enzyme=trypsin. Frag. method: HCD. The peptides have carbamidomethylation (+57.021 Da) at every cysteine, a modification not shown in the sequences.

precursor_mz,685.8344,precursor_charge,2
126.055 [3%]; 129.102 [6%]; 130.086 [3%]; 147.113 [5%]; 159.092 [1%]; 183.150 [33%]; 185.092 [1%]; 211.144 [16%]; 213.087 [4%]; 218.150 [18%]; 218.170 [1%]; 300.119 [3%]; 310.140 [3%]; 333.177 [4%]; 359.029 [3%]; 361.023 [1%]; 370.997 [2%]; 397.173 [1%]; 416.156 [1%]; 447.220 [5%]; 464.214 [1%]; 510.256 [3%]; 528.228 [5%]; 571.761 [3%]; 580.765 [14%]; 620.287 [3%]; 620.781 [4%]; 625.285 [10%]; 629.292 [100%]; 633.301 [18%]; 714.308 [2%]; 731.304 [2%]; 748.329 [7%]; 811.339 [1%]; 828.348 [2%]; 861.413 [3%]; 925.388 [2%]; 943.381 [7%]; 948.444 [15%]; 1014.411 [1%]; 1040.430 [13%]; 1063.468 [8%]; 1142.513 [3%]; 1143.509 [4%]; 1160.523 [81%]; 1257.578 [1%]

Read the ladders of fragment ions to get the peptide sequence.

Charge 2+ and m/z 685.8344 put the neutral mass of the precursor at 1369.654 Da.

y ladder as read from the C-terminus, with water plus a proton (19.018) as the base:
y1 147.113: +128.095 = K
y2 218.150: +71.037 = A
y3 333.177: +115.027 = D
y4 447.220: +114.043 = N
y5 633.301: +186.081 = W
y6 748.329: +115.028 = D
y7 861.413: +113.084 = L/I
y8 948.444: +87.031 = S
y9 1063.468: +115.024 = D
y10 1160.523: +97.055 = P
y11 1257.578: +97.055 = P
The last y ion falls 113.08 short of MH+, which corresponds to L/I

b series (read from the N-terminus; start 1.007, a proton):
b2 211.144: +210.137 = a gap that may be L/I + P (this step gives no order)
b? 510.256: +299.112 = a stretch that the mass alone does not identify

Calculated mass 1369.651 Da; matched peptide LPPDSLDWNDAK. The mass differences alone cannot distinguish L from I.

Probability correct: 99%
What each peak is: 629.292 is y11++, 1160.523 is y10+, 183.150 is a2+, 633.301 is y5+, 218.150 is y2+, 211.144 is b2+, 948.444 is y8+, 580.765 is y10++, 625.285 is int. PPDSLD, 1063.468 is y9+, 748.329 is y6+, 129.102 is y1-H2O+, 147.113 is y1+, 447.220 is y4+, 528.228 is int. PDSLD, 213.087 is int. PD, 333.177 is y3+, 620.781 is y11-NH3++, 620.287 is y11-H2O++, 861.413 is y7+, 130.086 is y1-NH3+, 300.119 is int. PDS, 1142.513 is y10-H2O+, 310.140 is int. PPD, 571.761 is y10-H2O++, 510.256 is b5+, 731.304 is y6-NH3+, 714.308 is int. PDSLDW, 159.092 is Imm-W, 1257.578 is y11+, 185.092 is int. PD-CO, 416.156 is int. DWN, 397.173 is int. PPDS